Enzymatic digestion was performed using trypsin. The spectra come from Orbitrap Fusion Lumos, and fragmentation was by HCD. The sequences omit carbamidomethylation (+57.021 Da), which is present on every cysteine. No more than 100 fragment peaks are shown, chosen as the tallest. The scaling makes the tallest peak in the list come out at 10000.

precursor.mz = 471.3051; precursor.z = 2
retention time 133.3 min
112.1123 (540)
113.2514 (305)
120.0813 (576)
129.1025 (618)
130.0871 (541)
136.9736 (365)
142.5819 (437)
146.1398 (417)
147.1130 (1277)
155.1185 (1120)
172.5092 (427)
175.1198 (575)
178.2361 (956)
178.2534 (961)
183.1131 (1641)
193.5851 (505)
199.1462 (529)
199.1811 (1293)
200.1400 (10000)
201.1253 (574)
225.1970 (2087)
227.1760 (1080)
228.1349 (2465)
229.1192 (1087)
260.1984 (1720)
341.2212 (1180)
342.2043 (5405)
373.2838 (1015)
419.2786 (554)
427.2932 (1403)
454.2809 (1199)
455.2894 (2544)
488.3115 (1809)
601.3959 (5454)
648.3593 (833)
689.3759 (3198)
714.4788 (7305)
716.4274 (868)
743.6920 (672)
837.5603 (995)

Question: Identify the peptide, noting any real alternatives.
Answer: NLLIDLIK - 99%

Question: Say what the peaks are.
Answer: 200.14 (a2); 714.48 (y6); 601.40 (y5); 342.20 (internal LID); 455.29 (internal LLID); 228.13 (b2); 488.31 (y4); 260.20 (y2); 199.18 (internal LL-28); 147.11 (y1); 341.22 (b3); 229.12 (internal ID); 227.18 (internal LL); 373.28 (y3); 129.10 (y1-18); 201.13 (internal ID-28); 130.09 (y1-17)

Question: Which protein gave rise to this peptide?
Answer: WW domain-containing protein (tcer-1, Q95PX7), residues 720 to 727.